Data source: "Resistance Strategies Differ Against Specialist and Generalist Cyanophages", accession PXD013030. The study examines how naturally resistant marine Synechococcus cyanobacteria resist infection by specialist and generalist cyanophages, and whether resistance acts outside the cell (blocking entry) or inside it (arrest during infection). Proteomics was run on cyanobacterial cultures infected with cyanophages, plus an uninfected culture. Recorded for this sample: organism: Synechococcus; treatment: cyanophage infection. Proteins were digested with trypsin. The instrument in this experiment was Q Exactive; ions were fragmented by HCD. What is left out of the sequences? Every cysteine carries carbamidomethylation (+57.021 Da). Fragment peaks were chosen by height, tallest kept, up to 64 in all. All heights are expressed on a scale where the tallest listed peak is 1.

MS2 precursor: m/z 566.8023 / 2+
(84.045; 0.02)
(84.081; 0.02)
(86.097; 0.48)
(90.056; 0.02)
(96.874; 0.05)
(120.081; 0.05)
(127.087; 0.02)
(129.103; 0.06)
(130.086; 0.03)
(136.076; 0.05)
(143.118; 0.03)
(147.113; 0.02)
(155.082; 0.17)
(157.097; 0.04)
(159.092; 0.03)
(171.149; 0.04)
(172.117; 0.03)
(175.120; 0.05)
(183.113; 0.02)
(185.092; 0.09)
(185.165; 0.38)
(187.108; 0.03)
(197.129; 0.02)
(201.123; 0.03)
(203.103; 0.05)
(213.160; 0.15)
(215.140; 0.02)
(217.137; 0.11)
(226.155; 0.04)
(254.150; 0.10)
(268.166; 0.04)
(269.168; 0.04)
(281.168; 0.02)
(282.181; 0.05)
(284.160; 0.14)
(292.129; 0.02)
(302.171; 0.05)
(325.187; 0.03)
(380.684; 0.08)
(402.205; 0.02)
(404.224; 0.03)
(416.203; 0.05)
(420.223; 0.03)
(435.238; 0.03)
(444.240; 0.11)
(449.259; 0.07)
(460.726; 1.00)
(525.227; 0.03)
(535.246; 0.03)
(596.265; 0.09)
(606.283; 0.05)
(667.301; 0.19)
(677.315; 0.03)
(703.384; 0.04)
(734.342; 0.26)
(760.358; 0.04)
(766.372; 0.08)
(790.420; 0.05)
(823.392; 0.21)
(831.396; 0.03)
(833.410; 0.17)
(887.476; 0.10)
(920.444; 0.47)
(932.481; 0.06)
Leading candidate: VLPGVAALNDAA plus a sodium ion in place of a proton (+21.982 Da), site not determined [0.90]
Neutral mass: 1131.590 Da
Fragment ions:
(84.045; 0.02) "unassigned"
(84.081; 0.02) "unassigned"
(86.097; 0.48) "imm. L/I"
(90.056; 0.02) "y1"
(96.874; 0.05) "unassigned"
(120.081; 0.05) "unassigned"
(127.087; 0.02) "unassigned"
(129.103; 0.06) "unassigned"
(130.086; 0.03) "unassigned"
(136.076; 0.05) "unassigned"
(143.118; 0.03) "unassigned"
(147.113; 0.02) "unassigned"
(155.082; 0.17) "unassigned"
(157.097; 0.04) "unassigned"
(159.092; 0.03) "unassigned"
(171.149; 0.04) "unassigned"
(172.117; 0.03) "unassigned"
(175.120; 0.05) "unassigned"
(183.113; 0.02) "unassigned"
(185.092; 0.09) "unassigned"
(185.165; 0.38) "a2"
(187.108; 0.03) "unassigned"
(197.129; 0.02) "unassigned"
(201.123; 0.03) "unassigned"
(203.103; 0.05) "unassigned"
(213.160; 0.15) "b2"
(215.140; 0.02) "unassigned"
(217.137; 0.11) "unassigned"
(226.155; 0.04) "unassigned"
(254.150; 0.10) "int. PGV"
(268.166; 0.04) "int. LPG"
(269.168; 0.04) "unassigned"
(281.168; 0.02) "unassigned"
(282.181; 0.05) "unassigned"
(284.160; 0.14) "unassigned"
(292.129; 0.02) "unassigned"
(302.171; 0.05) "unassigned"
(325.187; 0.03) "int. PGVA"
(380.684; 0.08) "unassigned"
(402.205; 0.02) "unassigned"
(404.224; 0.03) "unassigned"
(416.203; 0.05) "unassigned"
(420.223; 0.03) "unassigned"
(435.238; 0.03) "unassigned"
(444.240; 0.11) "unassigned"
(449.259; 0.07) "unassigned"
(460.726; 1.00) "unassigned"
(525.227; 0.03) "y5"
(535.246; 0.03) "unassigned"
(596.265; 0.09) "y6"
(606.283; 0.05) "unassigned"
(667.301; 0.19) "y7"
(677.315; 0.03) "unassigned"
(703.384; 0.04) "unassigned"
(734.342; 0.26) "unassigned"
(760.358; 0.04) "unassigned"
(766.372; 0.08) "y8"
(790.420; 0.05) "unassigned"
(823.392; 0.21) "y9"
(831.396; 0.03) "unassigned"
(833.410; 0.17) "unassigned"
(887.476; 0.10) "unassigned"
(920.444; 0.47) "y10"
(932.481; 0.06) "unassigned"